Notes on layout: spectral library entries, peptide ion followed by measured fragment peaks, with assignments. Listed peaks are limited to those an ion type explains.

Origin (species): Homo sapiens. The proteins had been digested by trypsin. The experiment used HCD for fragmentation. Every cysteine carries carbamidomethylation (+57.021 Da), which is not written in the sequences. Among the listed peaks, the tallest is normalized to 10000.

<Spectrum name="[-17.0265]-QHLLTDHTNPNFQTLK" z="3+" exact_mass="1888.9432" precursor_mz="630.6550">
<Mz>130.086 147.113 212.103 221.103 249.098 260.197 334.187 361.245 362.182 414.703 424.237 447.271 456.224 465.229 475.265 489.302 513.244 522.249 591.309 600.312 624.651 624.982 627.797 636.373 649.318 657.825 691.340 699.344 699.842 701.337 708.349 750.410 755.883 756.385 764.891 812.434 812.927 821.433 847.466 961.511 1043.488 1062.557</Mz>
<h>626 1489 412 3115 10000 593 605 534 5771 929 1671 696 499 954 1298 363 782 1461 551 733 1808 3555 440 614 353 597 1086 938 1060 501 2522 602 1044 1310 3284 648 953 2213 4846 1919 888 1338</h>
<ann>"y1-17" "y1" "internal-NP" "a2" "b2" "y2" "a3" "y3" "b3" "b7^2" "y7^2" "a4" "b8-18^2" "b8^2" "b4" "y4" "b9-18^2" "b9^2" "y10-18^2" "y10^2" "prec-18^3" "prec-17^3" "b11^2" "y5" "y11-17^2" "y11^2" "b6" "y12-18^2" "y12-17^2" "b12^2" "y12^2" "y6" "y13-18^2" "y13-18^2 13C" "y13^2" "y14-18^2" "y14-17^2" "y14^2" "y7" "y8" "b9" "y9"</ann>
</Spectrum>
Probability: 0.99

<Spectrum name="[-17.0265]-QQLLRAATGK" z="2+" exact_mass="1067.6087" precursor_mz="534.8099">
<Mz>129.102 130.086 147.113 186.125 187.108 204.134 212.104 240.099 287.171 305.182 311.689 325.191 353.182 376.222 406.759 415.270 447.260 461.765 525.805 526.304 603.363 764.443 837.494 865.491 922.509</Mz>
<h>6380 3005 7807 2909 1478 10000 943 3586 912 4024 898 1347 2832 1134 943 1098 643 592 2321 2579 2227 4441 2181 6222 5863</h>
<ann>"y1-18" "y1-17" "y1" "y2-18" "y2-17" "y2" "a2" "b2" "y3-18" "y3" "b5^2" "a3" "b3" "y4" "y8-17^2" "y8^2" "y5" "b9^2" "prec-18^2" "prec-17^2" "y6" "b7" "a8" "b8" "b9"</ann>
</Spectrum>
Probability: 0.99

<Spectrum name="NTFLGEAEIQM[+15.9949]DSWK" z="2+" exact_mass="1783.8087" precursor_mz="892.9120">
<Mz>120.080 130.086 147.113 159.092 188.103 198.087 201.087 216.097 221.129 233.165 249.124 258.108 261.160 300.156 318.182 333.193 335.171 345.155 346.140 363.166 387.152 419.230 420.223 476.252 535.248 618.286 682.286 746.350 793.326 810.346 859.431 923.426 988.475 1052.472 1059.508 1123.506 1245.571 1252.547 1309.571 1358.657 1422.659</Mz>
<h>10000 486 1027 605 2837 3511 600 7432 890 2446 559 602 1136 1035 672 938 1266 4233 785 5122 875 546 1692 570 1390 2014 1205 1259 734 1996 1273 1375 1689 1163 2145 1958 4790 1138 3843 1807 1461</h>
<ann>"imm. F" "y1-17" "y1" "imm. W" "a2" "b2-18" "internal-EA" "b2" "internal-TF-28" "internal-FL-28" "internal-TF" "internal-GEA" "internal-FL" "internal-LGE" "internal-FLG" "y2" "a3" "b3-18" "b3-17" "b3" "internal-GEAE" "internal-TFLG" "y3" "b4" "y4" "y5-64" "y5" "y6-64" "y6-17" "y6" "y7-64" "y7" "y8-64" "y8" "y9-64" "y9" "y11-64" "y10" "y11" "y12-64" "y12"</ann>
</Spectrum>
Probability: 0.99

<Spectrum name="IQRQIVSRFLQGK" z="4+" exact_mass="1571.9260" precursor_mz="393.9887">
<Mz>101.070 120.081 129.102 130.086 147.113 186.124 204.134 263.659 315.167 332.193 398.252 418.242 444.601 445.275 467.776 476.276 487.287 508.301 526.309 564.834</Mz>
<h>235 460 1190 798 915 323 1340 471 325 218 312 924 1511 248 1522 277 10000 268 770 983</h>
<ann>"imm. Q" "imm. F" "y1-18" "y1-17" "y1" "y2-18" "y2" "b4^2" "y3-17" "y3" "b3" "y7^2" "y11^3" "y4" "y8^2" "b12^3" "y12^3" "b4-18" "b4" "b9^2"</ann>
</Spectrum>
Probability: 0.99